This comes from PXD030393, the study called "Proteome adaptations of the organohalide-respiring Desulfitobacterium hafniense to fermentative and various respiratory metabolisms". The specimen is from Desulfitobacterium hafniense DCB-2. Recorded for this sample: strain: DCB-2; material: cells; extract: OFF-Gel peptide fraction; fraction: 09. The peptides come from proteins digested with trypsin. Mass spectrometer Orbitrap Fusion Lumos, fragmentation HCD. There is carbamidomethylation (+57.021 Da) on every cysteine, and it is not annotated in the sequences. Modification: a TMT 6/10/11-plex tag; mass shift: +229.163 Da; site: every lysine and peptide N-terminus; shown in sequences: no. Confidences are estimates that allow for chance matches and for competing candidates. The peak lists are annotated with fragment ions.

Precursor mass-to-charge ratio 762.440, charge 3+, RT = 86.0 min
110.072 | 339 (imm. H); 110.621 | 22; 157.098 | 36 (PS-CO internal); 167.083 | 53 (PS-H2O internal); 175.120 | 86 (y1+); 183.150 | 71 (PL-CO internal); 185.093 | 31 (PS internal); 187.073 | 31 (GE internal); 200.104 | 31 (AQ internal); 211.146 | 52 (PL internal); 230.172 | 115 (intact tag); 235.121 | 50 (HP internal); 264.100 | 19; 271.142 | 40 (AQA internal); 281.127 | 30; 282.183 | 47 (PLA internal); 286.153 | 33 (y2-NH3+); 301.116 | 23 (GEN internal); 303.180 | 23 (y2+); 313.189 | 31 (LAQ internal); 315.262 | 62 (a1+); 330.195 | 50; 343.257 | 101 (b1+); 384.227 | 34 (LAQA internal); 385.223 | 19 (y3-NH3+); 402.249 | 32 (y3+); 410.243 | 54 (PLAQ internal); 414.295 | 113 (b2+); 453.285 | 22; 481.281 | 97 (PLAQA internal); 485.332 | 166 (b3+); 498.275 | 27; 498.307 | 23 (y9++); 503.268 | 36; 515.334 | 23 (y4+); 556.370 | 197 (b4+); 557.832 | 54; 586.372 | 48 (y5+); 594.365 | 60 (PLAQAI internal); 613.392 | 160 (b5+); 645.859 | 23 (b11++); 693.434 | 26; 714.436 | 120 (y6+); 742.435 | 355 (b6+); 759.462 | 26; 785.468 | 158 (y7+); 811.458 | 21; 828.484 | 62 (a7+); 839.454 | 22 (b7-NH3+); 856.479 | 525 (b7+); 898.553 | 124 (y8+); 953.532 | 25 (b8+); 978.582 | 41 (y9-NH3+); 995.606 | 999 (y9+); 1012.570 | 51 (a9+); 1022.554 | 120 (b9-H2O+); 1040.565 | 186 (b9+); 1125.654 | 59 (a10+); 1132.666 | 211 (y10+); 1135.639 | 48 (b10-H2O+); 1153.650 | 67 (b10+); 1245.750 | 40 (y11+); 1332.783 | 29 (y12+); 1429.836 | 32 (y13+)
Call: IAAAGENPSIHPLAQAIVQR
Conf.: high
Alternatives: none found
Chemical formula: C98[13C]4H170N29[15N]O29
Bonds covered: 19 of 19
Organism: Desulfitobacterium hafniense